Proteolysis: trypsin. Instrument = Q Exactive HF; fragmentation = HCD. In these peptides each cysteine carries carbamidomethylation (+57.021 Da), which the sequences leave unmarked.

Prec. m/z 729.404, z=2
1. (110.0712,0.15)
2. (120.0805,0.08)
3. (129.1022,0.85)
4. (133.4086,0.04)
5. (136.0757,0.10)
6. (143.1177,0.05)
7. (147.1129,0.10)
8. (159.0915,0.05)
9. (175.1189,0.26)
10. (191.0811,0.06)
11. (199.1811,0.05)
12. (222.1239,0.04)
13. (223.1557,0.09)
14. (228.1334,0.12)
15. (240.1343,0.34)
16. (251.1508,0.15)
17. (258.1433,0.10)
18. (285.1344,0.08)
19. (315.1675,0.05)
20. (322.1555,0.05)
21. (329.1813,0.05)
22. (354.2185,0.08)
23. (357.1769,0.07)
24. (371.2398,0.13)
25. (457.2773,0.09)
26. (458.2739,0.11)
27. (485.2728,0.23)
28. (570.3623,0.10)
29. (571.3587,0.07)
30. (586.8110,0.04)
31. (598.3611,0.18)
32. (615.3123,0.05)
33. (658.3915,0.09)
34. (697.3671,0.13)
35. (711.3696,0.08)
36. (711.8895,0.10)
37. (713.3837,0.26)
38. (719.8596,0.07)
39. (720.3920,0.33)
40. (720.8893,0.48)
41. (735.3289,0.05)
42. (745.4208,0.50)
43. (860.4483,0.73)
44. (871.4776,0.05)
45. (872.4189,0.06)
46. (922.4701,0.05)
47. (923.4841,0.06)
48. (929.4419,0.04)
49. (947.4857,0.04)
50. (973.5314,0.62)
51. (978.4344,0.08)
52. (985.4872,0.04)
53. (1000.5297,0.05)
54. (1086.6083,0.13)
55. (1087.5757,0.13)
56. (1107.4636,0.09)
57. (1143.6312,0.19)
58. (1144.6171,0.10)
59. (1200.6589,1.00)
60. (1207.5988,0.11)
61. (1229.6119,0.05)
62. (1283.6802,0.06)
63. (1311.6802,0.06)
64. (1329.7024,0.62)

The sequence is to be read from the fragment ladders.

Precursor m/z 729.404 at 2+ works out to 1456.793 Da neutral mass.

We read the y series from the C-terminus, starting from water plus a proton (19.018):
y1 175.1189: +156.1011 = R
y3 371.2398: +196.1209 = a gap that could be P + V
y4 458.2739: +87.0341 = S
y5 571.3587: +113.0848 = L/I
y6 658.3915: +87.0328 = S
y7 745.4208: +87.0293 = S
y8 860.4483: +115.0275 = D
y9 973.5314: +113.0831 = L/I
y10 1086.6083: +113.0769 = L/I
y11 1143.6312: +57.0229 = G
y12 1200.6589: +57.0277 = G
y13 1329.7024: +129.0435 = E
The gap from the last y ion to the whole peptide (MH+) is 128.10, which corresponds to K

b series | from N-terminus | start H+ (1.007):
b2 258.1433: +257.1360 = a gap that could be A + W, or E + K, or R + T
b3 315.1675: +57.0242 = G
b5 485.2728: +170.1053 = a gap that could be A + V, or G + L/I
b6 598.3611: +113.0883 = L/I
b7 713.3837: +115.0226 = D
b 1000.5297: +287.1460 = a gap that could be M + R, or T + W
b 1087.5757: +87.0460 = S
b 1283.6802: +196.1045 = a gap that could be P + V
Step from the final b ion to the whole peptide (MH+ - H2O): 156.11 = R

What the steps support is KEGGLLDSSLS(196.1045 Da)R; they leave the rest open. L is written for L/I.

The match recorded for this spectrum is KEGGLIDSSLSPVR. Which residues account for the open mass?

- PV: calculated 196.121, observed 196.1045
Whole peptide: calculated 1456.789 Da, measured 1456.793.

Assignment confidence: almost certain
Annotated peaks: 175.1189 y1, 371.2398 y3, 458.2739 y4, 571.3587 y5, 658.3915 y6, 745.4208 y7, 860.4483 y8, 973.5314 y9, 1086.6083 y10, 1143.6312 y11, 1200.6589 y12, 1329.7024 y13, 258.1433 b2, 315.1675 b3, 485.2728 b5, 598.3611 b6, 713.3837 b7, 1000.5297 b10, 1087.5757 b11, 1283.6802 b13, 354.2185 y3-NH3, 1311.6802 y13-H2O, 240.1343 b2-H2O, 457.2773 a5, 570.3623 a6, 720.3920 p-H2O^2+, 720.8893 p-NH3^2+, 228.1334 internal-GGL, 357.1769 internal-EGGL